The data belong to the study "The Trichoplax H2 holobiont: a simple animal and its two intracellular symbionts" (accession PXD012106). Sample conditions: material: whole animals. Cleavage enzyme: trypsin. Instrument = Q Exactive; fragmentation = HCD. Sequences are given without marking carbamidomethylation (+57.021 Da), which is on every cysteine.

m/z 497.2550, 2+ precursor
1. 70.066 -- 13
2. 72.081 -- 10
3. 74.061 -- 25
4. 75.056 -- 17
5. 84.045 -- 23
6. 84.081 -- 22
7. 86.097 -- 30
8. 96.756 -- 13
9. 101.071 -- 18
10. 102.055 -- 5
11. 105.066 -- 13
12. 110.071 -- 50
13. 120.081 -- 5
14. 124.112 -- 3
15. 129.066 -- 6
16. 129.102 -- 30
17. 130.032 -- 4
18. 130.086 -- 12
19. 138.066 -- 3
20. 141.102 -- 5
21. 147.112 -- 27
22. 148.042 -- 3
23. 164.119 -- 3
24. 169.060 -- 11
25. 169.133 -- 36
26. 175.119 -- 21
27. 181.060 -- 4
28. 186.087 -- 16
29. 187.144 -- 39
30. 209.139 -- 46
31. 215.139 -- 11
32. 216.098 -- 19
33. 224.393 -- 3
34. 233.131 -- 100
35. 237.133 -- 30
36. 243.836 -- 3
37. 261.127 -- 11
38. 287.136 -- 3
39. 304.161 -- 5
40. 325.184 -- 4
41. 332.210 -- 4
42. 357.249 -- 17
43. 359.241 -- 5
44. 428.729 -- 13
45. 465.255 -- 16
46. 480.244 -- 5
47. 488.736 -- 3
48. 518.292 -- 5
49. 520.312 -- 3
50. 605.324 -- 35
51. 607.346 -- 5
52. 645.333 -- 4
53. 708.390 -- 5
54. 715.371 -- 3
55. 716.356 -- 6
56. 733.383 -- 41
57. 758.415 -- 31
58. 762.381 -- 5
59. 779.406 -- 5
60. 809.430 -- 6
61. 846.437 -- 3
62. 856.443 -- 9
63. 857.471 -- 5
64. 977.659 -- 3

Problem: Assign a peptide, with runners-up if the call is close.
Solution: M(+15.99)IQSTLER
Est. probability: 99%
Competing matches: nothing close

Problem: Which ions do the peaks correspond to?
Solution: 74.061 [immonium T], 84.045 [immonium E-H2O], 86.097 [immonium L/I], 101.071 [immonium Q], 102.055 [immonium E], 175.119 [y(1)], 233.131 [a(2)], 261.127 [b(2)], 287.136 [y(2)-NH3], 304.161 [y(2)], 325.184 [b(3)-CH4SO], 465.255 [prec-CH4SO²⁺], 518.292 [y(4)], 605.324 [y(5)], 715.371 [y(6)-H2O], 716.356 [y(6)-NH3], 733.383 [y(6)]
Probable second peptide in the scan: GQTTSYPIK, 2+, precursor 497.76. Ions: 147.112 [y(1)], 186.087 [b(2)], 357.249 [y(3)], 520.312 [y(4)], 607.346 [y(5)], 708.390 [y(6)]